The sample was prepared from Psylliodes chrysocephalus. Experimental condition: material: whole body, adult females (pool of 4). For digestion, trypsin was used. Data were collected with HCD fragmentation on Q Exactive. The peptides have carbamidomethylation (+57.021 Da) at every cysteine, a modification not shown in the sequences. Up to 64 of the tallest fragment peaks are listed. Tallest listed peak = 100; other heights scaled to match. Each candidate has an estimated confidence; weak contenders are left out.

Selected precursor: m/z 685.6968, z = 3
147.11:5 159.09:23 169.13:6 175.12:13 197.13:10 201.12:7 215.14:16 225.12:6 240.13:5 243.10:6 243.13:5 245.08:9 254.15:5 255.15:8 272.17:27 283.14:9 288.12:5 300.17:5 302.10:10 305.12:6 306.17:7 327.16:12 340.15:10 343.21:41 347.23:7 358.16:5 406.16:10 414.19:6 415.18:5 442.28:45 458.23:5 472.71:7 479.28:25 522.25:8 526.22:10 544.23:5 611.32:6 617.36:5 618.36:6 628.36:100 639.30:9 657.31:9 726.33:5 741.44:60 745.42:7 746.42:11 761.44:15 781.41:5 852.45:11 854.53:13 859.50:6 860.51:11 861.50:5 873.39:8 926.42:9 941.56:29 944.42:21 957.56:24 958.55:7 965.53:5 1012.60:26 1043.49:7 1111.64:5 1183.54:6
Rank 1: ELDEGISEAVASLIWVAPR 99%
Mods: none | Monoisotopic mass: 2054.0684 Da | Precursor error: +0.1 ppm | Matched intensity: 68% | Backbone bonds with an ion: 15 of 18 | Neutral mass: 2054.069 Da | Order taken from the database: E1-L2, E4-G5, S7-E8
Assignments:
175.12 → y1+
272.17 → y2+
343.21 → y3+
442.28 → y4+
628.36 → y5+
741.44 → y6+
854.53 → y7+
941.56 → y8+
1012.60 → y9+
243.13 → b2+
358.16 → b3+
544.23 → b5+
657.31 → b6+
873.39 → b8+
944.42 → b9+
1043.49 → b10+
255.15 → y2-NH3+
306.17 → y5-NH3++
225.12 → b2-H2O+
340.15 → b3-H2O+
526.22 → b5-H2O+
639.30 → b6-H2O+
726.33 → b7-H2O+
926.42 → b9-H2O+
1183.54 → b12-H2O+
215.14 → a2+
201.12 → internal-IS
245.08 → internal-DE
288.12 → internal-SEA
300.17 → internal-IW
302.10 → internal-DEG
415.18 → internal-LDEG
159.09 → Imm-W